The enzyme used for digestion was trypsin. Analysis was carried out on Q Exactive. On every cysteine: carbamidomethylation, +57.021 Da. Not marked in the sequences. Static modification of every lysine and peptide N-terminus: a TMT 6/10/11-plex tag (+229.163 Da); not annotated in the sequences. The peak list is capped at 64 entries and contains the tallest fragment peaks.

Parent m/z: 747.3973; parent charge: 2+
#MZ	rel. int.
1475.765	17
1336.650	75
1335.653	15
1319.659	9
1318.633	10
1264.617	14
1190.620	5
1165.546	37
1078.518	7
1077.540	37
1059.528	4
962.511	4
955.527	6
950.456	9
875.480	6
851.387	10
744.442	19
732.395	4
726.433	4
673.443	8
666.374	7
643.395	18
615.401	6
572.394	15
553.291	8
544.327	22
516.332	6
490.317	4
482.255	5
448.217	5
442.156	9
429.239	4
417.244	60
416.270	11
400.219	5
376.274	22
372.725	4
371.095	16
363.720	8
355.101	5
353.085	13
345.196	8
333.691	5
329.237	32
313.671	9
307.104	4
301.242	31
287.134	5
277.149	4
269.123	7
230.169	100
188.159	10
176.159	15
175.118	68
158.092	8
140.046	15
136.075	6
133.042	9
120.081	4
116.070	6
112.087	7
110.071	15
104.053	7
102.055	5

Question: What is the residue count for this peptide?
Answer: It has 11 residues.

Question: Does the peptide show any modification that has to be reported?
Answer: Modifications to report: none.

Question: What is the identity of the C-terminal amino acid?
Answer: Residue: arginine (R).

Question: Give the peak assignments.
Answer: 175.118: y1, 417.244: y3, 851.387: y7, 950.456: y8, 1078.518: y9, 1165.546: y10, 329.237: b1, 416.270: b2, 544.327: b3, 643.395: b4, 744.442: b5, 875.480: b6, 962.511: b7, 1077.540: b8, 1190.620: b9, 1319.659: b10, 158.092: y1-17, 287.134: y2-17, 400.219: y3-17, 726.433: b5-18, 1059.528: b8-18, 301.242: a1, 516.332: a3, 615.401: a4, 102.055: imm. E, 104.053: imm. M, 112.087: imm. R-17, 230.169: tag ion

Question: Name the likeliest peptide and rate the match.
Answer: VSQVTMSDLER
Confidence in the match: high, 99%

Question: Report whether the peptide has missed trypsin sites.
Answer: None were missed.